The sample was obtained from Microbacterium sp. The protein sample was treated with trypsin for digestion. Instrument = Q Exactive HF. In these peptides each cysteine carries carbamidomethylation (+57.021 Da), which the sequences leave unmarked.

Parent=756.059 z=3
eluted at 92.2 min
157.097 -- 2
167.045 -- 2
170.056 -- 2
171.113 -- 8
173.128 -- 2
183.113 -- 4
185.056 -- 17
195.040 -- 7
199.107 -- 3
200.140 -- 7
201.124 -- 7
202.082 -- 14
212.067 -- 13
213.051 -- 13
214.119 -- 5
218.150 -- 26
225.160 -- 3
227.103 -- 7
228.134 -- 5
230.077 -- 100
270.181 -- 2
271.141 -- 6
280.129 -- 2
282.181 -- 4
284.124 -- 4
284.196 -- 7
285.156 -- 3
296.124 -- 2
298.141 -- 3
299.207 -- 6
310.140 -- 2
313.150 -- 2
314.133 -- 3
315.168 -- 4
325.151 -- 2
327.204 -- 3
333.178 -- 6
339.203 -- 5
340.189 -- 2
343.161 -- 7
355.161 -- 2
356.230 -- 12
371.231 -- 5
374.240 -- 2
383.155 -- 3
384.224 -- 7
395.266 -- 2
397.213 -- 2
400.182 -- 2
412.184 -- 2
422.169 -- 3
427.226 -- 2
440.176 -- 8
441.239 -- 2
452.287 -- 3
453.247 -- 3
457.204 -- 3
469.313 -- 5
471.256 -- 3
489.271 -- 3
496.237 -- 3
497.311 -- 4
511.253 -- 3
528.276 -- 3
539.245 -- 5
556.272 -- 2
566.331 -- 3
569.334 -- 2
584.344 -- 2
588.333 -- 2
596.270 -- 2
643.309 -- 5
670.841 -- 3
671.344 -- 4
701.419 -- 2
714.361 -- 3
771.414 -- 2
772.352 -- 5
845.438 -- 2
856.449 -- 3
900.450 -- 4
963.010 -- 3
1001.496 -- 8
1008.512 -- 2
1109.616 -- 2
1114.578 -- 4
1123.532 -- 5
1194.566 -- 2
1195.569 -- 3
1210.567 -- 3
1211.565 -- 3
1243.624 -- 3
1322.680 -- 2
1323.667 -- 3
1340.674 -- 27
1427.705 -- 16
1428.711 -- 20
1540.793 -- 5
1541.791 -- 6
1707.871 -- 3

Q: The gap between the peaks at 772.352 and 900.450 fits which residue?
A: The step is 128.098; lysine (K) has residue mass 128.095 and matches it.

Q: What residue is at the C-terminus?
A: Lysine (K).

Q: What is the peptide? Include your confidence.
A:
* DNIGGVGLLSPELTKEFYDAK [98%]

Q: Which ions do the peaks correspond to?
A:
int GV: 157.10
int IG: 171.11
int PE-CO: 199.11
y2-H2O: 200.14
y2-NH3: 201.12
a2: 202.08
b2-H2O: 212.07
b2-NH3: 213.05
int GGV: 214.12
y2: 218.15
int PE: 227.10
int NI: 228.13
b2: 230.08
int VGL: 270.18
int GGVG: 271.14
int GLL: 284.20
int NIG: 285.16
int SPE-H2O: 296.12
y5-H2O(2+): 313.15
int SPE: 314.13
a3: 315.17
b3-H2O: 325.15
int IGGV: 327.20
y3: 333.18
int PEL: 340.19
b3: 343.16
int GLLS: 371.23
b4-NH3: 383.16
b4: 400.18
b5-NH3: 440.18
b5: 457.20
y4: 496.24
a6: 528.28
b6-NH3: 539.25
b6: 556.27
int PELTK: 569.33
b7-NH3: 596.27
y5: 643.31
y11(2+): 670.84
y11(2+) iso1: 671.34
y12(2+): 714.36
y6: 772.35
y7: 900.45
y8: 1001.50
y9: 1114.58
y10: 1243.62
y11: 1340.67
y12: 1427.71
y12 iso1: 1428.71
y13: 1540.79
y13 iso1: 1541.79

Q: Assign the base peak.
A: What appears at m/z 230.077 is b2, namely the first 2 residues (DN), charge 1+.

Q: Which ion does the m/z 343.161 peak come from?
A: The ion b3 accounts for m/z 343.161: the first 3 residues (DNI), charge 1+.

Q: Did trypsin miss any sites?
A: missed=1; after K15.